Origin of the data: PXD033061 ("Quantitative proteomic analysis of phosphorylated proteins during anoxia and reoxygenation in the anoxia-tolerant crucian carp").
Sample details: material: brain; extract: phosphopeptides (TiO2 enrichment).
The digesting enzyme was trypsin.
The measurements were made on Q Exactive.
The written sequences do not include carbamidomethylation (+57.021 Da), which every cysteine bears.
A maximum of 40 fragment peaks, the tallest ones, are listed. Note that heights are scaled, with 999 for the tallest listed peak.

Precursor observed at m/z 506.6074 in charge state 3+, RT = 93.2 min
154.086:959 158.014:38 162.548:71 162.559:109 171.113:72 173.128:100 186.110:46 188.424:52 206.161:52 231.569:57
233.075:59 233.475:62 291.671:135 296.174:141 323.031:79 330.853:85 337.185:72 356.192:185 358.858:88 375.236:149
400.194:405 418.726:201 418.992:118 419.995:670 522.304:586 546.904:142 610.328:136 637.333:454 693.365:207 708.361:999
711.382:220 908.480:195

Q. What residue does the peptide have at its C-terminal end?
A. Arginine, i.e. R.

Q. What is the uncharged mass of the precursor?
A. The expression (m/z − 1.00728) × 3 evaluates to 1516.800 Da.

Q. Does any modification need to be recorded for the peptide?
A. No modification to report.

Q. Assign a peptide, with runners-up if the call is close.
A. DRQPITVADFISR
Assignment confidence: confident, 99%
Alternatives: none

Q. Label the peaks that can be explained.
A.
  171.113 int. VA
  356.192 b6^2+
  375.236 y3
  400.194 b3
  522.304 y4
  610.328 b5
  637.333 y5
  693.365 b6-H2O
  708.361 y6
  711.382 b6
  908.480 y8

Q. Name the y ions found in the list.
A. y3, y4, y5, y6 and y8.

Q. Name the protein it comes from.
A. Fragile X mental retardation syndrome-related protein 1-like isoform X1 (LOC113052160, A0A6P6KJ83, Carassius auratus), residues 606 to 618 (not unique: other genes encoding it, 2).

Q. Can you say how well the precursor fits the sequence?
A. That is an error of +0.4 ppm, since the calculated m/z is 506.6072.

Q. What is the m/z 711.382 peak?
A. The annotation at m/z 711.382 is b6, which stands for the first 6 residues (DRQPIT), charge 1+.